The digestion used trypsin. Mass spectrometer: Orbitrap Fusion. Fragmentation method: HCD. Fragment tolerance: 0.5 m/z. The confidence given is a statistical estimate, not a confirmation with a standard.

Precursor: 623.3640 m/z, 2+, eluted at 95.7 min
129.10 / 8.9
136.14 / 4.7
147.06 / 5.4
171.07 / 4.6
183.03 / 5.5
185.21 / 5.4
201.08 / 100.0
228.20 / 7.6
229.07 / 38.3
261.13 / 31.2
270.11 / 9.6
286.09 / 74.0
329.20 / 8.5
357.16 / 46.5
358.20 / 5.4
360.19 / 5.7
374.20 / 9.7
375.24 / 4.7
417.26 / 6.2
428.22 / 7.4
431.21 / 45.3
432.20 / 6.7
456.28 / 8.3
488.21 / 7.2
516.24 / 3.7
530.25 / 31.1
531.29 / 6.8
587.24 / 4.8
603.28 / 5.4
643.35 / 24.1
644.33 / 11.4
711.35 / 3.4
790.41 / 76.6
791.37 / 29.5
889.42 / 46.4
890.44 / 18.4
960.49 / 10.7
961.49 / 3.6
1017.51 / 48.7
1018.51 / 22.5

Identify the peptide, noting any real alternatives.
DLGAVFLVGIGGK (99%)

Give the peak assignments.
y1-H2O at 129.10; y1 at 147.06; a2 at 201.08; b2 at 229.07; y3 at 261.13; b3 at 286.09; a4 at 329.20; b4 at 357.16; b4 M+1 at 358.20; y4 at 374.20; a5 at 428.22; y5 at 431.21; y5 M+1 at 432.20; b5 at 456.28; y6 at 530.25; y6 M+1 at 531.29; b6 at 603.28; y7 at 643.35; y7 M+1 at 644.33; y8 at 790.41; y8 M+1 at 791.37; y9 at 889.42; y9 M+1 at 890.44; y10 at 960.49; y10 M+1 at 961.49; y11 at 1017.51; y11 M+1 at 1018.51

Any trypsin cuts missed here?
Missed sites: 0.